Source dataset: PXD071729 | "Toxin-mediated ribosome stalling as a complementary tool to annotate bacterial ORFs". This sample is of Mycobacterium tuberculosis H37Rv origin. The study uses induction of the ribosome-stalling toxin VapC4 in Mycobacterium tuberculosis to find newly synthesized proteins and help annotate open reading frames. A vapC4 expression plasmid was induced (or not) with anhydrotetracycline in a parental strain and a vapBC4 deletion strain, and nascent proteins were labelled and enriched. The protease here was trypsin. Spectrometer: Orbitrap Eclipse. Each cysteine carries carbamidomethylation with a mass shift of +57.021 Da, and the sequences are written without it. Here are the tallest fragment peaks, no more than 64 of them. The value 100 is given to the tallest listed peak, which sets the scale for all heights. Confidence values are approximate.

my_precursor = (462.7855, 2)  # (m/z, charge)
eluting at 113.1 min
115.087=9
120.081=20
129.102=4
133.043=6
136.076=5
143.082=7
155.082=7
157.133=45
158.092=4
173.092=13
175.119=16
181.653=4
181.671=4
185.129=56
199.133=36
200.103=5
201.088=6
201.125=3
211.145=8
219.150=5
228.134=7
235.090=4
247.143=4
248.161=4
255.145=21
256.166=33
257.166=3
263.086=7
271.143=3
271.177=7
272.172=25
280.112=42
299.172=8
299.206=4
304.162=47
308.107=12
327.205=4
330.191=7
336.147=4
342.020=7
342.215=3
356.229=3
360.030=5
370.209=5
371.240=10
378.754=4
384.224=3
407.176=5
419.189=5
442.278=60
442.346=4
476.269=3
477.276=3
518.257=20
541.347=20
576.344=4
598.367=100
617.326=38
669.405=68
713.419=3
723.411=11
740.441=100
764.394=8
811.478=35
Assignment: LAAAGVAVPR [secure]
Molecular formula: C41H73N13O11
Calculated monoisotopic mass: 923.5553 Da
Explained intensity: 64%
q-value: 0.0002
Protein match: N5-carboxyaminoimidazole ribonucleotide synthase (purK, P9WHL9)
Residues whose order the peaks leave open: none
Ion assignments: 598.367 (y6) | 740.441 (y8) | 669.405 (y7) | 442.278 (y4) | 185.129 (b2) | 157.133 (a2) | 811.478 (y9) | 256.166 (b3) | 272.172 (y2) | 255.145 (y2-NH3) | 541.347 (y5) | 175.119 (y1) | 723.411 (y8-NH3) | 371.240 (y3) | 115.087 (int AA-CO) | 299.172 (int AAGV) | 228.134 (int AGV) | 271.177 (y5(2+)) | 143.082 (int AA) | 200.103 (int AAG) | 158.092 (y1-NH3) | 327.205 (b4) | 299.206 (a4) | 384.224 (b5) | 356.229 (a5)
Probable second peptide in the scan: CFVVDER (2+, m/z 462.72): 304.162 (y2) | 308.107 (b2) | 407.176 (b3) | 419.189 (y3) | 518.257 (y4) | 617.326 (y5) | 764.394 (y6)